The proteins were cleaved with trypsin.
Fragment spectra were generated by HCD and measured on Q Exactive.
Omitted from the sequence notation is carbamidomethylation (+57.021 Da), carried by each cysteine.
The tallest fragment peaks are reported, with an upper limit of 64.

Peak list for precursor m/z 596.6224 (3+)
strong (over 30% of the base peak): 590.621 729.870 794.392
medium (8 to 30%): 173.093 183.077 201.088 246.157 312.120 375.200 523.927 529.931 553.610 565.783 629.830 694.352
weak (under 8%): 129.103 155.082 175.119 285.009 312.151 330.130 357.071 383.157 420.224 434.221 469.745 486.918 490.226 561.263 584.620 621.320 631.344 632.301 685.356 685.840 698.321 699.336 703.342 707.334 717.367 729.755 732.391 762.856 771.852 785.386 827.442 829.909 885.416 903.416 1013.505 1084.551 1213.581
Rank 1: EAEAEKARAEAAADEAR
Match confidence: confident, 99%
Chemical formula: C71H118N24O30; Calculated monoisotopic mass: 1786.8446 Da; Mass error: +0.4 ppm; Bonds covered: 14 of 16; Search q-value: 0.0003; Precursor neutral mass: 1786.845 Da; Order not fixed by the main ion series: A7-R8, A9-E10
Ion assignments: 175.119 -> y1, 246.157 -> y2, 375.200 -> y3, 490.226 -> y4, 561.263 -> y5, 632.301 -> y6, 703.342 -> y7, 903.416 -> y9, 565.783 -> y11 2+, 629.830 -> y12 2+, 694.352 -> y13 2+, 729.870 -> y14 2+, 486.918 -> y14 3+, 794.392 -> y15 2+, 529.931 -> y15 3+, 829.909 -> y16 2+, 553.610 -> y16 3+, 201.088 -> b2, 330.130 -> b3, 707.334 -> b14 2+, 771.852 -> b15 2+, 885.416 -> y9-H2O, 621.320 -> y12-NH3 2+, 685.840 -> y13-NH3 2+, 785.386 -> y15-H2O 2+, 183.077 -> b2-H2O, 312.120 -> b3-H2O, 383.157 -> b4-H2O, 434.221 -> b8-H2O 2+, 762.856 -> b15-H2O 2+, 173.093 -> a2, 590.621 -> precursor-H2O 3+